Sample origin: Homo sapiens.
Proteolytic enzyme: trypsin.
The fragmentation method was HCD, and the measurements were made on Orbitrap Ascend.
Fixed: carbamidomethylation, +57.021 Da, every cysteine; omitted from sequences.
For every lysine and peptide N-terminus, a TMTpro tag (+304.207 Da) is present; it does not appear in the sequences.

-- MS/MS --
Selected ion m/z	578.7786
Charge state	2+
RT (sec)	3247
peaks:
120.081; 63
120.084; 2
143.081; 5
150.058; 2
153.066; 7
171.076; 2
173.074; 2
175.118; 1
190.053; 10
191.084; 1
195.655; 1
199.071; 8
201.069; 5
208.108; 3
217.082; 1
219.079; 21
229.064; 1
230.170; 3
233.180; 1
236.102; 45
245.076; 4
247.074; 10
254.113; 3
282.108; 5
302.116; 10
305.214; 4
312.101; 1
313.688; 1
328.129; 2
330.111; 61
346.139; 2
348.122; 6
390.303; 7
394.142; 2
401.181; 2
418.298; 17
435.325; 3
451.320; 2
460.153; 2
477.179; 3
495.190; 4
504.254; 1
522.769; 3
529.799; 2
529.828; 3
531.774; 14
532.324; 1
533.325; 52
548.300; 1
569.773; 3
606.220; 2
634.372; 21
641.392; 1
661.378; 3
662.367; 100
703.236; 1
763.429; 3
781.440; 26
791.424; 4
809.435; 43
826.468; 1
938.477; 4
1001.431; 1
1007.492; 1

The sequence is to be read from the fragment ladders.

Converting the precursor at m/z 578.7786 (2+) to neutral mass gives 1155.543 Da.

y series, C-terminal residue first, counted from water plus a proton (19.018):
y1 150.058: +131.040 = M
y2 219.079: +69.021 = S(-18.01)
y3 348.122: +129.043 = E
y4 495.190: +147.068 = F
From the last y ion up to MH+: 661.36 = residues not identified by this step

From a start of one proton (1.007), the b ions read from the N-terminal end:
b1 418.298: +417.291 = L/I with the terminal +304.21
b2 533.325: +115.027 = D
b3 662.367: +129.042 = E
b4 809.435: +147.068 = F
b5 938.477: +129.042 = E
b6 1007.492: +69.015 = S(-18.01)
Going from the last b ion to the whole peptide (MH+ minus water): 131.05 = M

Peptide matched to the spectrum: IDEFES[-18.0106]M, computed mass 1155.544 Da. Telling L from I takes more than these masses.

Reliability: 90%
Peaks accounted for: 120.081 [immonium F] | 150.058 [y1] | 171.076 [internal ES[-18.0106]-CO] | 199.071 [internal ES[-18.0106]] | 201.069 [y2-H2O] | 217.082 [internal DE-CO] | 219.079 [y2] | 245.076 [internal DE] | 305.214 [whole tag] | 328.129 [internal FES[-18.0106]-H2O] | 330.111 [y3-H2O] | 346.139 [internal FES[-18.0106]] | 348.122 [y3] | 390.303 [a1] | 418.298 [b1] | 477.179 [y4-H2O] | 495.190 [y4] | 533.325 [b2] | 569.773 [precursor-H2O^2+] | 606.220 [y5-H2O] | 634.372 [a3] | 662.367 [b3] | 781.440 [a4] | 791.424 [b4-H2O] | 809.435 [b4] | 938.477 [b5] | 1007.492 [b6]